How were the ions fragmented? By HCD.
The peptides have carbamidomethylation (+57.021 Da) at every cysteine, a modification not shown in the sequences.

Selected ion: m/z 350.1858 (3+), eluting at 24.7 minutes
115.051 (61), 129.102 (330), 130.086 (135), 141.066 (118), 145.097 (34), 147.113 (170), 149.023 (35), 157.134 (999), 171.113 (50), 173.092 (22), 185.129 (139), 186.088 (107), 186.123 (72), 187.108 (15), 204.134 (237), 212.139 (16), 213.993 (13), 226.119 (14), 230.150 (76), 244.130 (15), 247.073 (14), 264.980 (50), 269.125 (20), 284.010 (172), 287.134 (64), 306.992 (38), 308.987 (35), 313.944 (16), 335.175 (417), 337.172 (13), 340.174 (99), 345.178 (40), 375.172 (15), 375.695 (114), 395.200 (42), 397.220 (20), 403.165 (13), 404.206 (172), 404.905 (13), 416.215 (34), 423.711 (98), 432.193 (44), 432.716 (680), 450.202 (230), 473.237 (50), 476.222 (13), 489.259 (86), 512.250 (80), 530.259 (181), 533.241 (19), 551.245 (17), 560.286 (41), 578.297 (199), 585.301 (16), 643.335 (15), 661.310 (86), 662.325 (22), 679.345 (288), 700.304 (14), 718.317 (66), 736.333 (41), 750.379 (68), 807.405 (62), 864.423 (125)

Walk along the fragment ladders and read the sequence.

In neutral form, the 3+ precursor at m/z 350.1858 has a mass of 1047.536 Da.

The y ladder begins at 19.018 (water plus a proton) and is read from the C-terminus:
y1 147.113: +128.095 = K
y2 204.134: +57.021 = G
y3 335.175: +131.041 = M
y4 450.202: +115.027 = D
y5 578.297: +128.095 = K
y6 679.345: +101.048 = T
y7 750.379: +71.034 = A
y8 807.405: +57.026 = G
y9 864.423: +57.018 = G
Remaining mass between the last y ion and MH+: 184.12 = a gap consistent with A + L/I

Reading, N- to C-terminus: <gap 184.12>GGATKDMGK (unresolved stretches are given as masses).

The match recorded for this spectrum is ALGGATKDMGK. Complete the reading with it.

Gap 184.12 -> AL (184.121)
The peptide's calculated mass is 1047.538 Da.

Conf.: confident
Marked peaks: 115.051 (int. GG), 129.102 (y1-H2O), 130.086 (y1-NH3), 145.097 (int. AT-CO), 147.113 (y1), 157.134 (a2), 171.113 (int. LG), 173.092 (int. AT), 185.129 (b2), 186.088 (int. GGA), 186.123 (y2-H2O), 187.108 (y2-NH3), 204.134 (y2), 212.139 (int. TK-H2O), 230.150 (int. TK), 244.130 (int. KD), 247.073 (int. DM), 287.134 (int. GGAT), 335.175 (y3), 340.174 (y6(2+)), 345.178 (int. TKD), 375.172 (int. KDM), 375.695 (y7(2+)), 395.200 (y8-H2O(2+)), 404.206 (y8(2+)), 416.215 (int. ATKD), 423.711 (y9-H2O(2+)), 432.193 (y4-H2O), 432.716 (y9(2+)), 450.202 (y4), 489.259 (y10(2+)), 560.286 (y5-H2O), 578.297 (y5), 679.345 (y6), 750.379 (y7), 807.405 (y8), 864.423 (y9)